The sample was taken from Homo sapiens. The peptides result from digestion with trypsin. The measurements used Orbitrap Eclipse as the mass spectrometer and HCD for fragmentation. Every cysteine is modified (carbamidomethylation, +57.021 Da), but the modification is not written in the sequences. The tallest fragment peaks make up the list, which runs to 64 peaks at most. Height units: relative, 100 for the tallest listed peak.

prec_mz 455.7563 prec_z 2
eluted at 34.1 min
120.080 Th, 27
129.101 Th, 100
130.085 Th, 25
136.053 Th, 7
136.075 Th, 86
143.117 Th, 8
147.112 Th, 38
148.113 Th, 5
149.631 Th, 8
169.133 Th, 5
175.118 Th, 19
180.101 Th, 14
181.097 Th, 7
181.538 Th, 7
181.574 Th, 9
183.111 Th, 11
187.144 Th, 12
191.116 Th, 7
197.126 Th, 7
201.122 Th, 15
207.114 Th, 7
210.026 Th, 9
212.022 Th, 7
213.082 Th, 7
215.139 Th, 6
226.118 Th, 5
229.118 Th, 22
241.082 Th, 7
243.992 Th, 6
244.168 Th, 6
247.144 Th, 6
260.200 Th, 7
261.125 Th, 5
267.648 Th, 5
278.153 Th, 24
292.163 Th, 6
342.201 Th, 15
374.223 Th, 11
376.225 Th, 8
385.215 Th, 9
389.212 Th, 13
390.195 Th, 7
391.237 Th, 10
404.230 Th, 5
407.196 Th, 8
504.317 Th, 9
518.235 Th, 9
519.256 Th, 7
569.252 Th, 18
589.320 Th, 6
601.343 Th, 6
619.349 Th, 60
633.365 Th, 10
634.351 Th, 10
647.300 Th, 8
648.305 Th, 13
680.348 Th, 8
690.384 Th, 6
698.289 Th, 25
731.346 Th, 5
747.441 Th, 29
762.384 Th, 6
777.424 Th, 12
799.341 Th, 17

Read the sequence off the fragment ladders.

The precursor at m/z 455.7563 with charge 2+ has a neutral mass of 909.498 Da.

The y ions, taken from the C-terminus, build up from water plus a proton (19.018):
y1 147.112: +128.094 = K
y2 278.153: +131.041 = M
y3 391.237: +113.084 = L/I
y4 504.317: +113.080 = L/I
y5 619.349: +115.032 = D
y6 747.441: +128.092 = K
Intact peptide (MH+) less the final y ion: 163.06 = Y

Reading the b ions from the N-terminus, with a proton (1.007) as the start:
b2 292.163: +291.156 = perhaps K + Y (order unknown)
b3 407.196: +115.033 = D
b5 633.365: +226.169 = a gap consistent with L/I + L/I
What is left from the last b ion to MH+ less water: 259.13 = perhaps K + M (order unknown)

Result: YKDLLMK, 909.499 Da (calculated). The steps do not tell L from I, so the letters chosen there are not shown by the ladders.

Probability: 0.99
What each peak is: 147.112 [y1]; 278.153 [y2]; 391.237 [y3]; 504.317 [y4]; 619.349 [y5]; 747.441 [y6]; 374.223 [y6^2]; 292.163 [b2]; 407.196 [b3]; 633.365 [b5]; 129.101 [y1-18]; 130.085 [y1-17]; 261.125 [y2-17]; 601.343 [y5-18]; 342.201 [internal DLL]; 136.075 [imm Y]